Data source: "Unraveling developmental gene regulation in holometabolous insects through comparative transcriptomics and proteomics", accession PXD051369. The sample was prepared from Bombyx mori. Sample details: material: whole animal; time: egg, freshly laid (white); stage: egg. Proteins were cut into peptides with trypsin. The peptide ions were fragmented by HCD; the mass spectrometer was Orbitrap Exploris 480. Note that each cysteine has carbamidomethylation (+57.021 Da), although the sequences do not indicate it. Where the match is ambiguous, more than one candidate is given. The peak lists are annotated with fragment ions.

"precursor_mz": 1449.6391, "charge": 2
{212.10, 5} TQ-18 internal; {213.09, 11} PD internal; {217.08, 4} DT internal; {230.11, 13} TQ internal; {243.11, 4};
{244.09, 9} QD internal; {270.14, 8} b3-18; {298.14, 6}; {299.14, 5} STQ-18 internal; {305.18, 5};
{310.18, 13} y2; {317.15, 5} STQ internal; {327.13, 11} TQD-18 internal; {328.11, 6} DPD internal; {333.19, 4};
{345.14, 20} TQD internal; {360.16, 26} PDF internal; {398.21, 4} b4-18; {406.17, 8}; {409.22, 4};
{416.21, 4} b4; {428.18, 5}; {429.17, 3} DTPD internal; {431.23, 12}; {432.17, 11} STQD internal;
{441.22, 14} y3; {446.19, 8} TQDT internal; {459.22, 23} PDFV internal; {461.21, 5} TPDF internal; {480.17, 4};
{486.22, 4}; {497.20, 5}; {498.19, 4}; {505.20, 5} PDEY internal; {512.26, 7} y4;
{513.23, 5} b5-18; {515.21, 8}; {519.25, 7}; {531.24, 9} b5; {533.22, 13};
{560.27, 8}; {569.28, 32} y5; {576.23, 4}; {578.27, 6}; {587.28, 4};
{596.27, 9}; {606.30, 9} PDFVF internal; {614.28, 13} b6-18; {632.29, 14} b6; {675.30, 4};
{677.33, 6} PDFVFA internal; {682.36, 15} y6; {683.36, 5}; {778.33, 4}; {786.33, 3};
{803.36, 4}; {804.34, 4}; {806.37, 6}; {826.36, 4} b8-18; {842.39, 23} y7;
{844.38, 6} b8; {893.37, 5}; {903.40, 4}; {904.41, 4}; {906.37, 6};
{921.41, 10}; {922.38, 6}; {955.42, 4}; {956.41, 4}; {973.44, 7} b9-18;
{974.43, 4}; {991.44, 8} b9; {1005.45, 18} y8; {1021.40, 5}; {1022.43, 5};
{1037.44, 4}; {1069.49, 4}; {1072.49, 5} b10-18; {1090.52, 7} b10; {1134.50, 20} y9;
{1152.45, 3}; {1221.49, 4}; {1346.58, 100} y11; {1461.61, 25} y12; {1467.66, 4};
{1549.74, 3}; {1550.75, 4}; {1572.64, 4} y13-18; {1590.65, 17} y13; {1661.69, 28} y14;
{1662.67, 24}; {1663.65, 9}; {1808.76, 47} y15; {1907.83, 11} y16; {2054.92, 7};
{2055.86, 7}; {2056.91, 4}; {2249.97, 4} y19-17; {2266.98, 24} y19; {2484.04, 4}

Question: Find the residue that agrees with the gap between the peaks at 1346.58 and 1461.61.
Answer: The spacing comes out at 115.03. That corresponds to aspartate (D), residue mass 115.03.

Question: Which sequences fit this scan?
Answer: VSTQDTPDFVFAEDPDEYCLGAMYK
Posterior probability: 90%
Alternatives: none in contention

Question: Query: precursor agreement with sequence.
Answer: Against the calculated m/z of 1449.6279, the error is +7.7 ppm.

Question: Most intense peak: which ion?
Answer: For m/z 1346.58, the assignment is y11: the last 11 residues (PDEYCLGAMYK), charge 1+.

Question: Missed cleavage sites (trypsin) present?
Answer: There are none.